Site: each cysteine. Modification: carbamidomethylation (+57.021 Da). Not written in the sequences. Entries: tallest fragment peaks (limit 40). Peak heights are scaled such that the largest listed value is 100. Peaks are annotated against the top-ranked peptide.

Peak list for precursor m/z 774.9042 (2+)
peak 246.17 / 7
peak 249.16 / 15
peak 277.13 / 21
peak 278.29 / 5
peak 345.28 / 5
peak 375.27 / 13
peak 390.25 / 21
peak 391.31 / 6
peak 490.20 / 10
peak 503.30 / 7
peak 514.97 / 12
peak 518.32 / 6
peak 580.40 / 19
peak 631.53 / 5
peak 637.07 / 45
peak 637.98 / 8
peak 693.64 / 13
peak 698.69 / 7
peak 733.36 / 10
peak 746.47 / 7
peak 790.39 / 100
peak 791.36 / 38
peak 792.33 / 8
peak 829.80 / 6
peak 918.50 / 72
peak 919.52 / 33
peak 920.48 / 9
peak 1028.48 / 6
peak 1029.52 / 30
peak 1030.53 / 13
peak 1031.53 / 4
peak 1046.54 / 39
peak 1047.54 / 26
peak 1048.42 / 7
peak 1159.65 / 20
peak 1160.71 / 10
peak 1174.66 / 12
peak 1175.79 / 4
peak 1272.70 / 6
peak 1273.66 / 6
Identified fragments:
y2+	246.17
y3+	375.27
y4+	490.20
y6+	733.36
y7+	790.39
y8+	918.50
y9+	1046.54
y10+	1159.65
y10++	580.40
y11+	1272.70
y11++	637.07
y12++	693.64
b2+	277.13
b3+	390.25
b4+	503.30
b5+	631.53
b10+	1174.66
y9-H2O+	1028.48
y9-NH3+	1029.52
y9-H2O++	514.97
a2+	249.16
b3+ 13C	391.31
y7+ 13C	791.36
y8+ 13C	919.52
y9-NH3+ 13C	1030.53
y9+ 13C	1047.54
y10+ 13C	1160.71
b10+ 13C	1175.79
y11+ 13C	1273.66
Leading candidate: YLLIQKGNEDEAR, high
Modified residues: none
Formula: C67H109N19O23
Theoretical neutral mass: 1547.7944 Da
Error: -0.3 ppm
Share of listed intensity explained: 90%
Backbone bonds with an ion: 10 of 12
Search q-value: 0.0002
Protein match: Solute carrier family 2, facilitated glucose transporter member 5 (SLC2A5, F1NVV4)
Location: 227-239

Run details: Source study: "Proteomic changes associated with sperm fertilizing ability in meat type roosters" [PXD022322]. The sample comes from Gallus gallus. Proteins were proteolysed with trypsin. Instrument for these spectra: LTQ Orbitrap Velos. Low-resolution MS/MS; allow 0.5 m/z on fragment masses.